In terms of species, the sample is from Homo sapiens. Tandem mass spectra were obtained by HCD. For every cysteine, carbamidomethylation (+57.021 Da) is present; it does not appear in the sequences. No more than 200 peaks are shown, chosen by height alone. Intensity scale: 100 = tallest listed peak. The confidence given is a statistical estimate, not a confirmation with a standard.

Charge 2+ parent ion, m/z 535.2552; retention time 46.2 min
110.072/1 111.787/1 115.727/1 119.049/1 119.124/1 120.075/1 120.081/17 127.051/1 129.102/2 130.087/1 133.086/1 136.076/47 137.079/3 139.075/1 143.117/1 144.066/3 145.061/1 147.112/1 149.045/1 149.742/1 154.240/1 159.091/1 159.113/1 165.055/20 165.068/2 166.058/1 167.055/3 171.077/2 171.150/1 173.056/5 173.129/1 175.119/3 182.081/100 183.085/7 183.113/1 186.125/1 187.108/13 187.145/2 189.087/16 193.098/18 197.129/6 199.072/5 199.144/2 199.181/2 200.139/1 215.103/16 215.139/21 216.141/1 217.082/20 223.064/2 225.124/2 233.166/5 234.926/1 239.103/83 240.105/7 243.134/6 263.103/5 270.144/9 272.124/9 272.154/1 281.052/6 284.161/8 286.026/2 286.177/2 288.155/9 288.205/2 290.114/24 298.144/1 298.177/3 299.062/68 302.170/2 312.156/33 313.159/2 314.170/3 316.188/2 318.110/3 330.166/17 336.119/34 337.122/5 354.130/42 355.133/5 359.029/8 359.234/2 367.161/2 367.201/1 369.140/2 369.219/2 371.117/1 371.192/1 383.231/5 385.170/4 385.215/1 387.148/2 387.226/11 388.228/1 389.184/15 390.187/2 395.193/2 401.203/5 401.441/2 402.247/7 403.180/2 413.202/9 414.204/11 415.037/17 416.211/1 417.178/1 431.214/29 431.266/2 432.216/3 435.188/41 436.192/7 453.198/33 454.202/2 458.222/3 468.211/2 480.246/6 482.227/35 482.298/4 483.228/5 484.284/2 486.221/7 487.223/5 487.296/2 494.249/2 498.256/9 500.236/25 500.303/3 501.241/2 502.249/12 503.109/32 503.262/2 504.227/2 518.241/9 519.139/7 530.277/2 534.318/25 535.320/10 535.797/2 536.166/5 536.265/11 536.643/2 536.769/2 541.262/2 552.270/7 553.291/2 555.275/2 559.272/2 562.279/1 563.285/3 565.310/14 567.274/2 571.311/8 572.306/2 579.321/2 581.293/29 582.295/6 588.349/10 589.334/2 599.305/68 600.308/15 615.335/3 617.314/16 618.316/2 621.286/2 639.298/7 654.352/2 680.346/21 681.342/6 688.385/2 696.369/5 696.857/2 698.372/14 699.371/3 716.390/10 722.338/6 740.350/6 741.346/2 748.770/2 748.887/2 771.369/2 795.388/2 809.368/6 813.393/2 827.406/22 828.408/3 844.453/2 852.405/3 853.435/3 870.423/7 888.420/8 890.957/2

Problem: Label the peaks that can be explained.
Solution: 182.08 y1 +Y; 239.10 y2 +G; 354.13 y3 +D; 453.20 y4 +V; 552.27 y5 +V; 639.30 y6 +S; 740.35 y7 +T; 853.44 y8 +I; 217.08 b2 +DT; 330.17 b3 +I; 431.21 b4 +T; 518.24 b5 +S; 617.31 b6 +V; 716.39 b7 +V; 336.12 y3-H2O; 435.19 y4-H2O; 621.29 y6-H2O; 722.34 y7-H2O; 199.07 b2-H2O; 312.16 b3-H2O; 413.20 b4-H2O; 500.24 b5-H2O; 599.31 b6-H2O; 698.37 b7-H2O; 813.39 b8-H2O; 870.42 b9-H2O; 189.09 a2; 302.17 a3; 688.39 a7; 145.06 DG-CO internal; 159.11 SV-CO internal; 171.15 VV-CO internal; 173.06 DG internal; 187.11 SV internal; 187.15 TI-CO internal; 197.13 TI-H2O internal; 199.14 VV internal; 215.10 VD internal; 215.14 TI internal; 270.14 TSV-H2O internal; 272.12 VDG internal; 286.18 SVV internal; 288.16 TSV internal; 298.18 TIT-H2O internal; 314.17 VVD internal; 316.19 TIT internal; 371.19 VVDG internal; 387.23 TSVV internal; 401.20 SVVD internal; 136.08 imm. Y; 137.08 imm. Y iso1; 183.09 y1 iso1; 216.14 TI internal iso1; 240.11 y2 iso1; 313.16 b3-H2O iso1; 337.12 y3-H2O iso1; 355.13 y3 iso1; 388.23 TSVV internal iso1; 432.22 b4 iso1; 436.19 y4-H2O iso1; 454.20 y4 iso1; 501.24 b5-H2O iso1; 600.31 b6-H2O iso1; 618.32 b6 iso1; 699.37 b7-H2O iso1; 741.35 y7 iso1

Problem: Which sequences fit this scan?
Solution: DTITSVVDGY
Posterior probability: 99%

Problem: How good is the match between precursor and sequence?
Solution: A theoretical m/z of 535.2560 puts the error at -1.6 ppm.

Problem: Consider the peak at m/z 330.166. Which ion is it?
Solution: m/z 330.166 is assigned as b3, that is, the first 3 residues (DTI), charge 1+.

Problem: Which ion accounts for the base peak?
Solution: It is y1 at m/z 182.081: the last residue (Y), charge 1+.